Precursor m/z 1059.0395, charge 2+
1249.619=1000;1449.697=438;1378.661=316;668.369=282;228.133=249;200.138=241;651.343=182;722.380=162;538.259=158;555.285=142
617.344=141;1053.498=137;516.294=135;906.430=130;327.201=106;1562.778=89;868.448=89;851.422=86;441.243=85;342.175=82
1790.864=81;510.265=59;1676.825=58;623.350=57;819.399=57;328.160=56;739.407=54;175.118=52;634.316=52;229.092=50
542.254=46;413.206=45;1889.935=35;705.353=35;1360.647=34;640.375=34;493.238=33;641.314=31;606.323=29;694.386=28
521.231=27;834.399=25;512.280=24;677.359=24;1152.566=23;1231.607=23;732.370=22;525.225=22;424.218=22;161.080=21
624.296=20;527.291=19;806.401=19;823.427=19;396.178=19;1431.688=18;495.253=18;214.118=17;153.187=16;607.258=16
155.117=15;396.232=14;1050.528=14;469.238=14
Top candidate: [Carbamidomethyl]-GIVNNLAEPVFSSDTPMIR, 0.35
Observed mass: 2116.064 Da
Fragment annotation:
| m/z | ion |
|---|---|
| 175.118 | y(1) |
| 200.138 | a(2) |
| 214.118 | int VN |
| 228.133 | b(2) |
| 229.092 | int NN |
| 327.201 | b(3) |
| 328.160 | int VNN |
| 342.175 | int NNL |
| 424.218 | b(4)-NH3 |
| 441.243 | b(4) |
| 516.294 | y(4) |
| 527.291 | a(5) |
| 538.259 | b(5)-NH3 |
| 555.285 | b(5) |
| 617.344 | y(5) |
| 640.375 | a(6) |
| 651.343 | b(6)-NH3 |
| 668.369 | b(6) |
| 722.380 | b(7)-NH3 |
| 732.370 | y(6) |
| 739.407 | b(7) |
| 819.399 | y(7) |
| 851.422 | b(8)-NH3 |
| 868.448 | b(8) |
| 906.430 | y(8) |
| 1050.528 | precursor-NH3++ |
| 1053.498 | y(9) |
| 1152.566 | y(10) |
| 1231.607 | y(11)-H2O |
| 1249.619 | y(11) |
| 1360.647 | y(12)-H2O |
| 1378.661 | y(12) |
| 1431.688 | y(13)-H2O |
| 1449.697 | y(13) |
| 1562.778 | y(14) |
| 1676.825 | y(15) |
| 1790.864 | y(16) |
| 1889.935 | y(17) |

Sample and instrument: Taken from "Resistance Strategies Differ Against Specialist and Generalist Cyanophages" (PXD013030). The sample: organism: Synechococcus; treatment: cyanophage infection. Digestion: trypsin. Precursors were fragmented using HCD; instrument: Q Exactive.